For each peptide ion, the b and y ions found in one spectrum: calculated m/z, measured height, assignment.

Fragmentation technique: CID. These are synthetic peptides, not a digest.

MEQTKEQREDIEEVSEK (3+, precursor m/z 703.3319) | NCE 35
261.090 8 b2
276.155 2 y2
309.649 1 b5++
363.187 13 y3
389.149 9 b3
462.256 20 y4
490.197 8 b4
516.251 5 b8++
539.251 2 y9++
580.772 4 b9++
591.298 11 y5
617.302 26 y10++
618.292 8 b5
638.285 37 b10++
681.331 100 y11++
694.827 25 b11++
720.341 8 y6
745.852 46 y12++
747.334 26 b6
759.349 12 b12++
809.900 40 y13++
823.870 34 b13++
833.425 30 y7
860.423 81 y14++
873.404 16 b14++
875.393 2 b7
916.920 22 b15++
924.453 65 y15++
948.452 5 y8
981.441 19 b16++
988.974 31 y16++
1031.494 2 b8
1077.495 5 y9
1160.536 2 b9
1361.654 1 y11

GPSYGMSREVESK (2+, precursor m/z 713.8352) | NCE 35
234.145 18 y2
242.114 3 b3
363.187 6 y3
405.177 2 b4
462.256 11 y4
483.240 1 y8++
511.750 3 y9++
532.745 2 b10++
591.298 3 y5
593.239 21 b6
597.266 3 b11++
636.798 12 y11++
640.782 4 b12++
685.324 7 y12++
747.400 6 y6
834.432 13 y7
836.372 6 b8
965.472 29 y8
1022.494 35 y9
1064.483 33 b10
1185.557 9 y10
1193.526 100 b11
1272.589 7 y11
1280.558 17 b12

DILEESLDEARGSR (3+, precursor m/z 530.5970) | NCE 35
229.118 9 b2
342.202 3 b3
395.694 2 y7++
452.236 2 y8++
471.245 3 b4
495.752 8 y9++
560.273 11 y10++
600.288 1 b5
624.794 33 y11++
681.336 100 y12++

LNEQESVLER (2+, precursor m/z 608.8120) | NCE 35
175.119 7 y1
228.134 36 b2
302.177 3 y5++
304.162 34 y2
357.177 29 b3
417.246 100 y3
430.727 5 y7++
485.235 22 b4
495.249 16 y8++
516.314 33 y4
552.270 31 y9++
603.346 83 y5
614.278 4 b5
701.310 8 b6
732.389 98 y6
800.378 23 b7
860.447 80 y7
913.463 9 b8
989.490 99 y8
1042.505 14 b9
1103.533 7 y9